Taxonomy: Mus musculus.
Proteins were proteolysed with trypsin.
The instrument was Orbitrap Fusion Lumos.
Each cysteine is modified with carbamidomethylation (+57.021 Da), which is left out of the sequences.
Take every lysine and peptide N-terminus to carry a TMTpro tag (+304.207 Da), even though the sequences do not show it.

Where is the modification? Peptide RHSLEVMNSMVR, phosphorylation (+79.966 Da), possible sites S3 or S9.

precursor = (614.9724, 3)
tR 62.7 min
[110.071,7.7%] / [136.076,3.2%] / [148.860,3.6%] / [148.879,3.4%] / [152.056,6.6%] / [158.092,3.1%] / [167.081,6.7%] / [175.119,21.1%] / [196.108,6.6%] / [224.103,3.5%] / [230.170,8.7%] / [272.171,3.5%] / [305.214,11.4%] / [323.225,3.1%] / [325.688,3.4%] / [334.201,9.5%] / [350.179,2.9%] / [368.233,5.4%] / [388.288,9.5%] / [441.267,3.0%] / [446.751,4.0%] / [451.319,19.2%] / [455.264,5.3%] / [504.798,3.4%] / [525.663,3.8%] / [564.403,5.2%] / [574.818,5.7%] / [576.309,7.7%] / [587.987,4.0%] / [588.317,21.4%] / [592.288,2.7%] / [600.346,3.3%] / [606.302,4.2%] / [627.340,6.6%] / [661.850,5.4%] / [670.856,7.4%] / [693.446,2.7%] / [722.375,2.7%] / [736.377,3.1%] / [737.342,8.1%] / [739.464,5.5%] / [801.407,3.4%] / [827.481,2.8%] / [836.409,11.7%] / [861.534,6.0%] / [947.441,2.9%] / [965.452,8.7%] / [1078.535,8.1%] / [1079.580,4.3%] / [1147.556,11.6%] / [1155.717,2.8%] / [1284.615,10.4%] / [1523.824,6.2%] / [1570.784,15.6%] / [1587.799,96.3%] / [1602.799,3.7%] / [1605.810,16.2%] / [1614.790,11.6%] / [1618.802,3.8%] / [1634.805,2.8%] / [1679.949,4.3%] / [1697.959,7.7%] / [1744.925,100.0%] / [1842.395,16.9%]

Position of the modification: S3. Written out: RHS(+79.97)LEVMNSMVR. A modification at S3 accounts for y6 at 737.342, y7 at 836.409 and y8 at 965.452, whereas one at S9 does not.

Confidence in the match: firm
Explained peaks: 110.071 = H immonium | 158.092 = y1-NH3 | 175.119 = y1 | 305.214 = cleaved tag | 334.201 = b3-H3PO4^2 | 455.264 = b5-H3PO4^2 | 504.798 = b6-H3PO4^2 | 606.302 = y5 | 627.340 = b8-H3PO4^2 | 670.856 = b9-H3PO4^2 | 736.377 = b10-H3PO4^2 | 737.342 = y6 | 836.409 = y7 | 947.441 = y8-H2O | 965.452 = y8 | 1078.535 = y9 | 1147.556 = y10-H3PO4 | 1284.615 = y11-H3PO4